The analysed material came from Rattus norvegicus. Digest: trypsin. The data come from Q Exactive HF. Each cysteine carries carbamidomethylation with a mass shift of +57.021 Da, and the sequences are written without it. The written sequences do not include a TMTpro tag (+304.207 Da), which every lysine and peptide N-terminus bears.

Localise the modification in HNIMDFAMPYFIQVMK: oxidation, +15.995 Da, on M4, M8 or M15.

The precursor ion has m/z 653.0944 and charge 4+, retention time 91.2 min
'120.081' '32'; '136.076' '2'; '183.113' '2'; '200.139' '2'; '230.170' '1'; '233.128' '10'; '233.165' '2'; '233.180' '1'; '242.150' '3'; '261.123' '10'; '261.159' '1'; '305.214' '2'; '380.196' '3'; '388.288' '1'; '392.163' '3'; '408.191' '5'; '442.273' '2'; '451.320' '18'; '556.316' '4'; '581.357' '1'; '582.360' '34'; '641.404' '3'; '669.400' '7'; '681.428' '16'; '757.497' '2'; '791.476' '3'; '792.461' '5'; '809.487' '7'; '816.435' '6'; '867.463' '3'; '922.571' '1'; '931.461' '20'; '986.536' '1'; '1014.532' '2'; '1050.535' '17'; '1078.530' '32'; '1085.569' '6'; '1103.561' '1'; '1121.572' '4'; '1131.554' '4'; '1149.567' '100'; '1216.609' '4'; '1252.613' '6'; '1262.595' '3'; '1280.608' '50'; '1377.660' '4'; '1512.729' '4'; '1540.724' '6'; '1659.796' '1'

For b5 at 931.461, b6 at 1078.530 and b7 at 1149.567, M4 gives a match and placement on M8 gives none. Putting the modification on M4 matches y2 at 582.360, b7 at 1149.567 and b8 at 1280.608; putting it on M15 does not. The modified residue is M4: HNIM(+15.99)DFAMPYFIQVMK.

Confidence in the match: 99%
Assignments:
m/z 120.081: imm F
m/z 136.076: imm Y
m/z 233.128: internal PY-CO
m/z 233.165: internal FI-CO
m/z 242.150: internal IQ
m/z 261.123: internal PY
m/z 261.159: internal FI
m/z 305.214: intact tag
m/z 392.163: internal MPY
m/z 408.191: internal PYF
m/z 442.273: b1
m/z 451.320: y1
m/z 556.316: b2
m/z 582.360: y2
m/z 641.404: a3
m/z 669.400: b3
m/z 681.428: y3
m/z 791.476: y4-H2O
m/z 792.461: y4-NH3
m/z 809.487: y4
m/z 816.435: b4
m/z 867.463: b5-CH4SO
m/z 922.571: y5
m/z 931.461: b5
m/z 1014.532: b6-CH4SO
m/z 1050.535: a6
m/z 1078.530: b6
m/z 1085.569: b7-CH4SO
m/z 1121.572: a7
m/z 1131.554: b7-H2O
m/z 1149.567: b7
m/z 1216.609: b8-CH4SO
m/z 1252.613: a8
m/z 1262.595: b8-H2O
m/z 1280.608: b8
m/z 1377.660: b9
m/z 1512.729: a10
m/z 1540.724: b10